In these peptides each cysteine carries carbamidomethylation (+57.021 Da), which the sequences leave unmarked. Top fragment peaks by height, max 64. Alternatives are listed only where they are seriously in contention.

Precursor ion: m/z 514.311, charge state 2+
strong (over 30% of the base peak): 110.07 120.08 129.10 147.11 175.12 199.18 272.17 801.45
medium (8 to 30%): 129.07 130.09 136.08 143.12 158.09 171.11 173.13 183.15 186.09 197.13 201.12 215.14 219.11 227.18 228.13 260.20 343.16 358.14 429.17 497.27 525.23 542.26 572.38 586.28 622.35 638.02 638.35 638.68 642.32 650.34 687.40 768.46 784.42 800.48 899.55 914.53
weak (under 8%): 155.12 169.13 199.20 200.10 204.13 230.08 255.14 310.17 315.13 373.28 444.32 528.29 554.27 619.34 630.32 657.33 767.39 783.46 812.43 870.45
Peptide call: IINDGAAILK
Chance of being right: 99%
Could also be: nothing close
PTMs: none | Calculated monoisotopic mass: 1026.6073 Da | Share of listed intensity explained: 45% | Source protein: Serine/threonine-protein phosphatase 2B catalytic subunit gamma isoform (Ppp3cc, P48455) | Position in protein: 60-69 | Species: Mus musculus | Neutral mass: 1026.607 Da | Stretches of unproven order: G5-A6
Matched peaks: 129.10 is y_1-H2O, 130.09 is y_1-NH3, 147.11 is y_1, 199.18 is a_2, 200.10 is internal GAA, 227.18 is b_2, 260.20 is y_2, 315.13 is internal DGAA, 343.16 is internal IND, 358.14 is internal NDGA, 373.28 is y_3, 444.32 is y_4, 572.38 is y_6, 687.40 is y_7, 784.42 is y_8-NH3, 801.45 is y_8, 914.53 is y_9

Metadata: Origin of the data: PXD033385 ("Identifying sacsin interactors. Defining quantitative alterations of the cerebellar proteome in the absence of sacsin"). The study's record names Homo sapiens and Mus musculus. Conditions of this sample: strain: C57BL/6; material: cerebellum; genotype: wild type; extract: whole tissue lysate (8 M urea); method: Orbitrap Exploris 480. Proteins were proteolysed with trypsin. Fragmentation by HCD.